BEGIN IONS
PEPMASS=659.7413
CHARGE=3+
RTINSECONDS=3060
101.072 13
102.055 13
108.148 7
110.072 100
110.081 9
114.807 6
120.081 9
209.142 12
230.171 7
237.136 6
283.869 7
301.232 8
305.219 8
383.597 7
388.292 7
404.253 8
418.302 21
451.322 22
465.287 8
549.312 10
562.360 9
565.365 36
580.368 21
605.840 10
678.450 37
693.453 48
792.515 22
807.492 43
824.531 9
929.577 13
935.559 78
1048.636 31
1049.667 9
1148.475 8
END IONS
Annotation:
- 101.072: immonium Q
- 102.055: immonium E
- 110.072: immonium H
- 120.081: immonium F
- 209.142: internal-HV-CO
- 237.136: internal-HV
- 418.302: b1
- 451.322: y1
- 465.287: y5²⁺
- 562.360: y2-H2O
- 565.365: b2
- 580.368: y2
- 678.450: b3
- 693.453: y3
- 792.515: y4
- 807.492: b4
- 929.577: y5
- 935.559: b5
- 1048.636: b6
Call: (tmtpro)-LFLEQIHVLEK(tmtpro)
How sure: high, 99%
Molecular formula: C81[13C]14H155N17[15N]4O23 | Calculated monoisotopic mass: 1976.1956 Da | Error: +3.3 ppm | Backbone bonds with an ion: 10 of 10 | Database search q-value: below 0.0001 | Observed mass: 1976.202 Da

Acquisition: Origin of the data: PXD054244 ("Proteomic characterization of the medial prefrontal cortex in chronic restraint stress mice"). Sample organism: Mus musculus. Sample conditions: material: medial prefrontal cortex. Digestion protease: trypsin. The experiment used Orbitrap Fusion Lumos as its mass spectrometer.